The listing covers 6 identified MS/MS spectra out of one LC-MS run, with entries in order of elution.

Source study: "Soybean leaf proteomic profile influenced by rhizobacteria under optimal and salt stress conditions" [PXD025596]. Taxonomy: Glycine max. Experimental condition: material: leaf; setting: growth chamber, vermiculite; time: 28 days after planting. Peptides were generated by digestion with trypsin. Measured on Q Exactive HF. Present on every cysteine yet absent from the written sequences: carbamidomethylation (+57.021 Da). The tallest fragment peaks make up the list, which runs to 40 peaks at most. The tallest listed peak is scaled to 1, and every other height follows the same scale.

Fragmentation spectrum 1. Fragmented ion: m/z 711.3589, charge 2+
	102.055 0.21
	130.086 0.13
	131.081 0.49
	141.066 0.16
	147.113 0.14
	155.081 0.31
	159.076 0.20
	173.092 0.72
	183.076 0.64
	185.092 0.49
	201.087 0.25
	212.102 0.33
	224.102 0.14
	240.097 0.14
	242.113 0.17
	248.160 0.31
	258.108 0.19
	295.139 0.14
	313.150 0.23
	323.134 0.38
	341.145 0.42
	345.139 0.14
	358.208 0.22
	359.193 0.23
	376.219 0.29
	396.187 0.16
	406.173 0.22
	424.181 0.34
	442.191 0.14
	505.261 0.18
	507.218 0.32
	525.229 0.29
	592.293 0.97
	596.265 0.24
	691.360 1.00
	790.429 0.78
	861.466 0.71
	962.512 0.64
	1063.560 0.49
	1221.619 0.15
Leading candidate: EAGTTTAVVSEQTK (very strong)
Chemical formula: C58H100N16O25; Residues whose order the peaks leave open: E1-A2
Explained peaks:
- a1, 102.055
- y1-NH3, 130.086
- GT-CO internal, 131.081
- GT-H2O internal, 141.066
- y1, 147.113
- GT internal, 159.076
- a2, 173.092
- b2-H2O, 183.076
- b2, 201.087
- b3-H2O, 240.097
- y2, 248.160
- b3, 258.108
- b4-H2O, 341.145
- SEQ internal, 345.139
- y3-H2O, 358.208
- y3-NH3, 359.193
- y3, 376.219
- b5-H2O, 442.191
- y4, 505.261
- y5, 592.293
- y6, 691.360
- y7, 790.429
- y8, 861.466
- y9, 962.512
- y10, 1063.560
- y12, 1221.619

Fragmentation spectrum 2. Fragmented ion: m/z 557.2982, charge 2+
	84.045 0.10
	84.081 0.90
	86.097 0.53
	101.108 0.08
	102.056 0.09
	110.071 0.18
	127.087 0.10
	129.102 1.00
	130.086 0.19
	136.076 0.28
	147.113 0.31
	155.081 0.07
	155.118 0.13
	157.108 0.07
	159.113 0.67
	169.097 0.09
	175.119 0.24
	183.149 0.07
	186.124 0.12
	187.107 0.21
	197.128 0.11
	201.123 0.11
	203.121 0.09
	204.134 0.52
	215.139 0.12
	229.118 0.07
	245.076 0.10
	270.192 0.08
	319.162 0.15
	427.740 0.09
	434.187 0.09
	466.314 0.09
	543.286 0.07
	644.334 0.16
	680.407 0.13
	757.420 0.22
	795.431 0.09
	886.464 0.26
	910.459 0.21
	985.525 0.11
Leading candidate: RLPVVDDDGK (very strong)
Chemical formula: C47H80N14O17; Residues whose order the peaks leave open: R1-L2, P3-V4, V5-D6
Explained peaks:
- imm. K-NH3, 84.081
- imm. L/I, 86.097
- imm. K, 101.108
- y1-H2O, 129.102
- y1-NH3, 130.086
- y1, 147.113
- y2-H2O, 186.124
- y2-NH3, 187.107
- y2, 204.134
- b2, 270.192
- y3, 319.162
- y4, 434.187
- b4, 466.314
- b6, 680.407
- b7, 795.431
- b8, 910.459

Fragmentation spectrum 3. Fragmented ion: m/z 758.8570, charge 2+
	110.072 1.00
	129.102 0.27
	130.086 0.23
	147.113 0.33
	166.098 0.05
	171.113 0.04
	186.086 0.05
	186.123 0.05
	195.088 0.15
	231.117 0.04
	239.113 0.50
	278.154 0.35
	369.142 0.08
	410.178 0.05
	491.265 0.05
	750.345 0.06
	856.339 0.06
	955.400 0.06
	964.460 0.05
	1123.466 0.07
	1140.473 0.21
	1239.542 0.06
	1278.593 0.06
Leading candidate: HTGNSEETVANVMK (very strong)
Chemical formula: C61H101N19O24S; Residues whose order the peaks leave open: H1-T2, G3-N4, S5-T8
Explained peaks:
- imm. H, 110.072
- y1-H2O, 129.102
- y1-NH3, 130.086
- y1, 147.113
- VA internal, 171.113
- AN internal, 186.086
- VM internal, 231.117
- b2, 239.113
- y2, 278.154
- b7-H2O²⁺, 369.142
- b4, 410.178
- y4, 491.265
- prec-NH3²⁺, 750.345
- b8, 856.339
- b9, 955.400
- b11-NH3, 1123.466
- b11, 1140.473
- b12, 1239.542
- y12, 1278.593

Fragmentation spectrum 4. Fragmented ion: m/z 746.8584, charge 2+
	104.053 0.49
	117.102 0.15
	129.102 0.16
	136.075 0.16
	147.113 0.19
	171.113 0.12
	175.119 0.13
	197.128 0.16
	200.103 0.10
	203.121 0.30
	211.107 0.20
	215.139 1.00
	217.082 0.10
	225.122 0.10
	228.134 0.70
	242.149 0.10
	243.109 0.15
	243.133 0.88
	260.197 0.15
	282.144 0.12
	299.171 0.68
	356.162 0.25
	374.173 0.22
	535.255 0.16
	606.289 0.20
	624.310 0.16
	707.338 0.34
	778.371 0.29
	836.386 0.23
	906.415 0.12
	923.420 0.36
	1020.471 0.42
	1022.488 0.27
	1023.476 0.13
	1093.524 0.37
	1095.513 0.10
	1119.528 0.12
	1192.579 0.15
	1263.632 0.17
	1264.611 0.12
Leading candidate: EIMVNQATACDLK (very strong)
Chemical formula: C61H105N17O22S2; From protein: Small ribosomal subunit protein eS1 (LOC100808747, C6TLT3); Organism: Glycine max; Residues whose order the peaks leave open: E1-I2, N5-Q6, C10-D11
Explained peaks:
- imm. M, 104.053
- y1-H2O, 129.102
- y1, 147.113
- QA internal, 200.103
- a2, 215.139
- b2-H2O, 225.122
- NQ internal, 243.109
- b2, 243.133
- y2, 260.197
- b3-H2O, 356.162
- b3, 374.173
- y4, 535.255
- y5, 606.289
- y6, 707.338
- y7, 778.371
- y9, 1020.471
- y10, 1119.528
Probably mixed in: VQAVAVSPDSFQSR (2+, m/z 745.88): y1 175.119, b2 228.134, b3 299.171, y5 624.310, y7 836.386, y8 923.420, y9 1022.488, y10 1093.524, y12 1263.632

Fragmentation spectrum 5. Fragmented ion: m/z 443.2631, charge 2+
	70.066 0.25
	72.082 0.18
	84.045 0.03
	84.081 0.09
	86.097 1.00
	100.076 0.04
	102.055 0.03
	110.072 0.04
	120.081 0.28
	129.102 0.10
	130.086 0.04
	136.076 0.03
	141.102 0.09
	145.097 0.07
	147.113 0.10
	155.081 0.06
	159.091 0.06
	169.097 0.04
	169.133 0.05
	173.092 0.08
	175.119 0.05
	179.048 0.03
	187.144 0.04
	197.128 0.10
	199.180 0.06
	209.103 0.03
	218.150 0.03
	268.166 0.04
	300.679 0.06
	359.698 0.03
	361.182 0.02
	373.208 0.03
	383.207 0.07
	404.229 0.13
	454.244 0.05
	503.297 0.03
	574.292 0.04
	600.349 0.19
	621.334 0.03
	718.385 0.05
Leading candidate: ATIPVWAK (very strong)
Chemical formula: C43H68N10O10; Residues whose order the peaks leave open: A1-T2
Explained peaks:
- imm. P, 70.066
- imm. V, 72.082
- imm. K-NH3, 84.081
- imm. L/I, 86.097
- y1-H2O, 129.102
- y1-NH3, 130.086
- a2, 145.097
- y1, 147.113
- b2-H2O, 155.081
- imm. W, 159.091
- PV-CO internal, 169.133
- b2, 173.092
- PV internal, 197.128
- y2, 218.150
- b3-H2O, 268.166
- y5²⁺, 300.679
- PVW internal, 383.207
- y3, 404.229
- PVWA internal, 454.244
- y4, 503.297
- y5, 600.349

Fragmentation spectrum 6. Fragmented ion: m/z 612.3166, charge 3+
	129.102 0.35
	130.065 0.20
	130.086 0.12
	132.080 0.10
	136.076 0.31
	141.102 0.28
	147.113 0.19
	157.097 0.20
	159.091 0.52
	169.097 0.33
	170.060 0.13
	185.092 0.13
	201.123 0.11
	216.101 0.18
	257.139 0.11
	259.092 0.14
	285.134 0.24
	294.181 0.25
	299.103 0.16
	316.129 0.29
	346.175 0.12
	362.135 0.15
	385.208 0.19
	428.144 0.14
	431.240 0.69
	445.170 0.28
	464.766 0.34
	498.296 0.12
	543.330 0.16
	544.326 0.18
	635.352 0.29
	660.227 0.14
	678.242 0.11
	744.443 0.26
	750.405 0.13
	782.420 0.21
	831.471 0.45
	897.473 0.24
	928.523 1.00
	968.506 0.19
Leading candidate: WEEYSLVPSSLIHFK (very strong)
Chemical formula: C88H127N19O24; Residues whose order the peaks leave open: W1-E2, Y4-V7, S10-L11
Explained peaks:
- y1-H2O, 129.102
- y1-NH3, 130.086
- imm. Y, 136.076
- y1, 147.113
- PS-CO internal, 157.097
- imm. W, 159.091
- PS internal, 185.092
- SL internal, 201.123
- HF-CO internal, 257.139
- EE internal, 259.092
- HF internal, 285.134
- y2, 294.181
- b2, 316.129
- PSSL internal, 385.208
- y3, 431.240
- b3, 445.170
- y8²⁺, 464.766
- y4, 544.326
- PSSLIH internal, 635.352
- y6, 744.443
- y7, 831.471
- y8, 928.523